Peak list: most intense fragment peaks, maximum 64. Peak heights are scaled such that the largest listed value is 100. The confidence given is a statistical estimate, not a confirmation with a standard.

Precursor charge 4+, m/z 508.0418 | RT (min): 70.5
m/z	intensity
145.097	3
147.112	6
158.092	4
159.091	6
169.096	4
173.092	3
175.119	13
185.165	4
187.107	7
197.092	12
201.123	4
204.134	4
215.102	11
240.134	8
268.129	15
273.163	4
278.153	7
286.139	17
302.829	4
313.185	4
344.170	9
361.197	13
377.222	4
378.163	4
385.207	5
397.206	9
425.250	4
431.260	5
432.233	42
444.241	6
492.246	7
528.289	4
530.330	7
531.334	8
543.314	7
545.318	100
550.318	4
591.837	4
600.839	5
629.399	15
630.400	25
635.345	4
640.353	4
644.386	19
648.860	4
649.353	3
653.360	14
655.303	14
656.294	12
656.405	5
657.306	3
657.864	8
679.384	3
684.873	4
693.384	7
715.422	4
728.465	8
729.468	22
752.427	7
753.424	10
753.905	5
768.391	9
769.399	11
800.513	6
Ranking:
#1 LSKDVLKDVTTNAVLAWR | 99%
Mods: none
Elemental formula: C91H153N25O27
Calculated mass: 2028.1368 Da
Precursor error: +0.6 ppm
Bonds covered: 12 of 17
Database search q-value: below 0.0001
Precursor neutral mass: 2028.138 Da
Order taken from the database: L1-S2, K3-D4, K7-T10
Labelled peaks: y1+ (175.119), y2+ (361.197), y3+ (432.233), y4+ (545.318), y4++ (273.163), y5+ (644.386), y6+ (715.422), b2+ (201.123), b4+ (444.241), b5+ (543.314), b6+ (656.405), b10++ (550.318), b11++ (600.839), b12++ (657.864), b13++ (693.384), y1-NH3+ (158.092), y2-NH3+ (344.170), y4-NH3+ (528.289), b11-H2O++ (591.837), b12-H2O++ (648.860), b12-NH3++ (649.353), b13-NH3++ (684.873), int DV-CO (187.107), int DV (215.102), imm(W) (159.091)
Another precursor seems to contribute: KQPALDVLYDVMK [z=3] - y1+ (147.112), y2+ (278.153), y3+ (377.222), b4+ (425.250), y4+ (492.246), b6+ (653.360), b7+ (752.427), y6+ (768.391)

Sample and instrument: Species of origin: Mus musculus. Sample conditions: strain: NRAS-mutated mouse melanoma cells; material: cultured melanoma cells; medium: HAM F-12 with 10% fetal bovine serum; extract: anti-ARAF immunoprecipitation, on-bead tryptic digest. Digestion: trypsin. Instrument = Q Exactive HF-X; fragmentation = HCD.